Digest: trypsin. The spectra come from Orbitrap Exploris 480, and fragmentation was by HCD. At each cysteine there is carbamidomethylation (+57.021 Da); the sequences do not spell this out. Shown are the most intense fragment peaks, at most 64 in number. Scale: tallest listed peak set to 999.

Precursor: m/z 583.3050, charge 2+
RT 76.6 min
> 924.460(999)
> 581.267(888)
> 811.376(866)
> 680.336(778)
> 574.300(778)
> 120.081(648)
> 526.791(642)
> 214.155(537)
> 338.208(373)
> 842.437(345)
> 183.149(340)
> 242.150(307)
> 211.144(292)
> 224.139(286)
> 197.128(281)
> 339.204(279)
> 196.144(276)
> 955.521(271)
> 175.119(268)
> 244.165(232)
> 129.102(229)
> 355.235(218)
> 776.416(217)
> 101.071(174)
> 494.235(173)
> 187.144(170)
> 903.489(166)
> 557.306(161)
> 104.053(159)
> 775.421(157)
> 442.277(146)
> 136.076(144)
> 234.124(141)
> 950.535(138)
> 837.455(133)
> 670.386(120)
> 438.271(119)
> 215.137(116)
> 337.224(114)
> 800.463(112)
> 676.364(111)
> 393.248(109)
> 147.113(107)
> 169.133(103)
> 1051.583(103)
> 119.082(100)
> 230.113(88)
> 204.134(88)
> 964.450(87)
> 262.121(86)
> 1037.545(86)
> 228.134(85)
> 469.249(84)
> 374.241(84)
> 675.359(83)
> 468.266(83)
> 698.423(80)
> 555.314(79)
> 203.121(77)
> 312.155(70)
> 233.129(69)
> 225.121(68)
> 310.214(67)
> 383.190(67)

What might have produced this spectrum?
QLLMVSGFDR (99%)

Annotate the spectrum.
[(924.460, "y8"), (581.267, "y5"), (811.376, "y7"), (680.336, "y6"), (574.300, "precursor-H2O²⁺"), (120.081, "F immonium"), (214.155, "a2"), (338.208, "b3-NH3"), (242.150, "b2"), (224.139, "b2-H2O"), (175.119, "y1"), (355.235, "b3"), (101.071, "a1"), (494.235, "y4"), (104.053, "M immonium"), (337.224, "b3-H2O"), (1037.545, "y9"), (469.249, "b4-NH3"), (468.266, "b4-H2O"), (225.121, "b2-NH3")]

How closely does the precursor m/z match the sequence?
The calculated m/z comes out at 583.3053, for an error of -0.6 ppm.

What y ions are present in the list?
y1, y4, y5, y6, y7, y8 and y9.

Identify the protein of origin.
Aspartate--tRNA ligase (aspS, Q8A9E3, Bacteroides thetaiotaomicron), residues 201 to 210; it is shared, with other genes numbering 3.

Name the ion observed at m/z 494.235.
The peak at m/z 494.235 is the ion y4, which here means the last 4 residues (GFDR), charge 1+.